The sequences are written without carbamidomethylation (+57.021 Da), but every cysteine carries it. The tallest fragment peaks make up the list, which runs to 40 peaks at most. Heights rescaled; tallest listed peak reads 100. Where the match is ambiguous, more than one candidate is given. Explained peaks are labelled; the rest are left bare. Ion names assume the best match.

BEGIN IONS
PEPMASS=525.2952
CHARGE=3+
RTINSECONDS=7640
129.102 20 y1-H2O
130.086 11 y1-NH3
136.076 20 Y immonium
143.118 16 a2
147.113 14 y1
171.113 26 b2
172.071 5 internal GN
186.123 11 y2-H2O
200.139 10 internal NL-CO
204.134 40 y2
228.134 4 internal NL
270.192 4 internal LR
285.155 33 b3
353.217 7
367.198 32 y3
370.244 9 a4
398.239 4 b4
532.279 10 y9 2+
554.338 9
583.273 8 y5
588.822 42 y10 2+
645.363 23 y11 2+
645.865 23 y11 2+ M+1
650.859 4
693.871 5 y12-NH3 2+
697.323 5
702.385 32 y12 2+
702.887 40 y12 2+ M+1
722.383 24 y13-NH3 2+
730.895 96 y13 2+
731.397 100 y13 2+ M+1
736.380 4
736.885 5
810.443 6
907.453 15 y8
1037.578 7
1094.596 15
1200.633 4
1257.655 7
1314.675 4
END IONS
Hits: {"LGNLLRPLNSEYGK": "99%"}
Monoisotopic mass: 1572.8624 Da; Precursor mass error: +0.9 ppm; Share of listed intensity explained: 90%; Bonds covered: 10 of 13; Residues whose order the peaks leave open: P7-N9, S10-E11

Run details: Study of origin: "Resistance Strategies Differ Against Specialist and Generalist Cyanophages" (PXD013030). Sample details: organism: Synechococcus; treatment: cyanophage infection. Protease for the digest: trypsin. Instrument: Q Exactive, HCD.